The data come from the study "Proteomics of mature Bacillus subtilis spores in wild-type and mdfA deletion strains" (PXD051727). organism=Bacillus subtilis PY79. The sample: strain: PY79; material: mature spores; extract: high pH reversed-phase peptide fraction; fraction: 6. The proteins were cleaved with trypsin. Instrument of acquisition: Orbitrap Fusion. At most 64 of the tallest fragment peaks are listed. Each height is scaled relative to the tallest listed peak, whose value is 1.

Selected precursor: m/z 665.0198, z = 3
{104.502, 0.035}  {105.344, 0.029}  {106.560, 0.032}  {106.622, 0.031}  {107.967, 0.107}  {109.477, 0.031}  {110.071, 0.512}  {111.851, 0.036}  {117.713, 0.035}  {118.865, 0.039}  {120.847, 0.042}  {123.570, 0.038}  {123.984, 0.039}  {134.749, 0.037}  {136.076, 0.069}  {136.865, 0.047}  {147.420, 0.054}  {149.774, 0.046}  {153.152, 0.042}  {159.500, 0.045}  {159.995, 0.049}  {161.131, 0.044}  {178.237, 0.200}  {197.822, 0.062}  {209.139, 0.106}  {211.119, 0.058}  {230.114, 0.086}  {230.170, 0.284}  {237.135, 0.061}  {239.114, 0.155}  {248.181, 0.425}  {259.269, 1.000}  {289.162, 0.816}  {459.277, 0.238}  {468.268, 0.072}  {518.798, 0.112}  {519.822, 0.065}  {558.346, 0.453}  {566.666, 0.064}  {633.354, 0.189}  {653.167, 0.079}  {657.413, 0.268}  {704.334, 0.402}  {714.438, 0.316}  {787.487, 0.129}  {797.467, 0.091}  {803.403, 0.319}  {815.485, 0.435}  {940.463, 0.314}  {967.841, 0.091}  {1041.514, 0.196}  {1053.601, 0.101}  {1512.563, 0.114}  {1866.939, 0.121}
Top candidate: [+229.1629]-ASAVVGTHTHVQTADNR
Est. probability: 99%
Mods: a TMT 6/10/11-plex tag on the N-terminus; Monoisotopic mass: 1992.0340 Da; Error: +1.8 ppm; Share of listed intensity explained: 60%; Bond coverage: 10 of 16; Protein: 2',3'-cyclic-nucleotide 2'-phosphodiesterase (ymdB, O31775); Location: 168-184; Organism: Bacillus subtilis; Neutral mass: 1992.038 Da
Assignments:
289.162 → y2+
704.334 → y6+
803.403 → y7+
940.463 → y8+
1041.514 → y9+
459.277 → b3+
558.346 → b4+
657.413 → b5+
714.438 → b6+
815.485 → b7+
1053.601 → b9+
797.467 → b7-H2O+
787.487 → a7+
209.139 → int. HV-CO
211.119 → int. TH-CO
230.114 → int. QT
237.135 → int. HV
239.114 → int. TH
110.071 → imm. H
230.170 → tag ion